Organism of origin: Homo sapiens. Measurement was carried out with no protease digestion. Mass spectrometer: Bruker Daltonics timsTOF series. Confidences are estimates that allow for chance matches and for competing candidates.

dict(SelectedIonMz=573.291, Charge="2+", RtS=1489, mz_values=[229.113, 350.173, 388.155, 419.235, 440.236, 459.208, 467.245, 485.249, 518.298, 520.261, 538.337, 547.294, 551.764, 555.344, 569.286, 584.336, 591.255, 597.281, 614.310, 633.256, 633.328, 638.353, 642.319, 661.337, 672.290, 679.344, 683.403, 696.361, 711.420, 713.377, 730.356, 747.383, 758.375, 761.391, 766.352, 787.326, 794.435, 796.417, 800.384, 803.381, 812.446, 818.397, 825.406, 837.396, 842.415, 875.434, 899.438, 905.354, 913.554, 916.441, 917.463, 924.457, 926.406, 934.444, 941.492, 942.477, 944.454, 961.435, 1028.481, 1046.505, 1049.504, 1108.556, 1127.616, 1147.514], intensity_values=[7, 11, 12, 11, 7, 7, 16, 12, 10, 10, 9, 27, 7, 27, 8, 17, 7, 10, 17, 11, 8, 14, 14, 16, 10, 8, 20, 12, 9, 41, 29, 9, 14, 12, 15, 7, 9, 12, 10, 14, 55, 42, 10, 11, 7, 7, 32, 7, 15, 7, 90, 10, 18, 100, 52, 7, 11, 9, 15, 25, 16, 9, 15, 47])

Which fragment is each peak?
[(917.46, "y7"), (812.45, "b7"), (941.49, "b8"), (818.40, "y6"), (555.34, "b5"), (1046.51, "y8"), (683.40, "b6"), (800.38, "y6-H2O"), (924.46, "b8-NH3"), (672.29, "y5-H2O"), (794.44, "b7-H2O"), (229.11, "b2")]

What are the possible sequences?
VEVKVQEEW, 0.99

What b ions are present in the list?
b2, b5, b6, b7 and b8.

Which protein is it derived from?
Scavenger receptor cysteine-rich type 1 protein M130 (CD163, Q86VB7), residues 64 to 72.